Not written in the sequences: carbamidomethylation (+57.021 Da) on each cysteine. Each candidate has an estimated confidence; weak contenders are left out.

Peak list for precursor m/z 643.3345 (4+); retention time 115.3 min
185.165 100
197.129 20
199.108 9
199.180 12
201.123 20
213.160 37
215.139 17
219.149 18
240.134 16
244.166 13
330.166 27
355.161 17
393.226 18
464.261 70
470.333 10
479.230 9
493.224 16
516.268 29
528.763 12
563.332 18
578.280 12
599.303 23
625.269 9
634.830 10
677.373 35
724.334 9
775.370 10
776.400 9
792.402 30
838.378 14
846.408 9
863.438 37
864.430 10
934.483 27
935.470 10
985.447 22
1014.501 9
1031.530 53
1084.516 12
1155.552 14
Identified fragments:
m/z 393.226: y3
m/z 464.261: y4
m/z 563.332: y5
m/z 677.373: y6
m/z 792.402: y7
m/z 863.438: y8
m/z 934.483: y9
m/z 1031.530: y10
m/z 516.268: y10(2+)
m/z 213.160: b2
m/z 599.303: b11(2+)
m/z 775.370: y7-NH3
m/z 846.408: y8-NH3
m/z 1014.501: y10-NH3
m/z 185.165: a2
m/z 199.108: internal TP
m/z 201.123: internal IS
m/z 240.134: internal PAA
m/z 355.161: internal PAAD
ID: VISGSQQHVNFVAATPAADNVAAFR (prob. 90%)
Molecular formula: C113H176N34O35 | Intensity explained: 67% | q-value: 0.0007 | Source protein: Cytochrome b-c1 complex subunit Rieske, mitochondrial (isp-1, O44512) | Species: Caenorhabditis elegans | Observed mass: 2569.309 Da

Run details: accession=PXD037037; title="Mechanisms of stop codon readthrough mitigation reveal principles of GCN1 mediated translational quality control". The study's record names Caenorhabditis elegans and Homo sapiens. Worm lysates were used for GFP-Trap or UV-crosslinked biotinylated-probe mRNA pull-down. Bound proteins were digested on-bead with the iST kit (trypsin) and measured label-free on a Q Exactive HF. The sample was digested using trypsin. Run on Q Exactive HF, fragmented with HCD.